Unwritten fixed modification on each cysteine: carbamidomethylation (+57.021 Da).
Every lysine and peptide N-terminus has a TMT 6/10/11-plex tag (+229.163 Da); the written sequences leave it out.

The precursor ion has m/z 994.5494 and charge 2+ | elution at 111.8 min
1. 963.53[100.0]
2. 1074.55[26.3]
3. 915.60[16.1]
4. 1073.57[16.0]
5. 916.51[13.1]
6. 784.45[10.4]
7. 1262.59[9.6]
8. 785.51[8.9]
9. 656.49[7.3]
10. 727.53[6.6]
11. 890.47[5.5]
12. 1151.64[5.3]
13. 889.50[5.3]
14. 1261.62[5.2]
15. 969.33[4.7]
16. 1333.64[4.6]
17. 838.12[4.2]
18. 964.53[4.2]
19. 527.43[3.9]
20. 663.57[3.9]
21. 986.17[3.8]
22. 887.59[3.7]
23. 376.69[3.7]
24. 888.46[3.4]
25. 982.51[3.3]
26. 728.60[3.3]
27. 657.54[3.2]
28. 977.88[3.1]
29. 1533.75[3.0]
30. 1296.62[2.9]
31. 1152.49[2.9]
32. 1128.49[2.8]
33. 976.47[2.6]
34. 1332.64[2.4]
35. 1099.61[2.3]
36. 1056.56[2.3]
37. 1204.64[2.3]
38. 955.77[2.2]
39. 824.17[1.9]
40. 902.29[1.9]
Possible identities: {"LLAEAGMPSPEWTK": "99%"}
Mods: only the fixed ones | Calculated monoisotopic mass: 1987.0854 Da | Intensity explained: 30% | Backbone bonds with an ion: 8 of 13 | Source protein: Pseudouridylate synthase TRUB1 (TRUB1, Q8WWH5) | Protein positions: 93-106 | Organism: Homo sapiens | Observed mass: 1987.084 Da | Residues whose order the peaks leave open: L1-A3, P10-E11, W12-K14
Peak labels: 527.43 (b3); 656.49 (b4); 657.54 (b4 iso1); 663.57 (y3); 727.53 (b5); 728.60 (b5 iso1); 784.45 (b6); 887.59 (a7); 889.50 (y5); 915.60 (b7); 976.47 (y6); 1056.56 (y7-NH3); 1073.57 (y7); 1099.61 (b9); 1204.64 (y8); 1261.62 (y9); 1332.64 (y10)

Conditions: The sample analysed here came from Homo sapiens. The sample: fraction: 17. The peptides come from proteins digested with trypsin. Instrument: Orbitrap Fusion Lumos, CID. Fragment masses are of low resolution, good to about 0.5 m/z.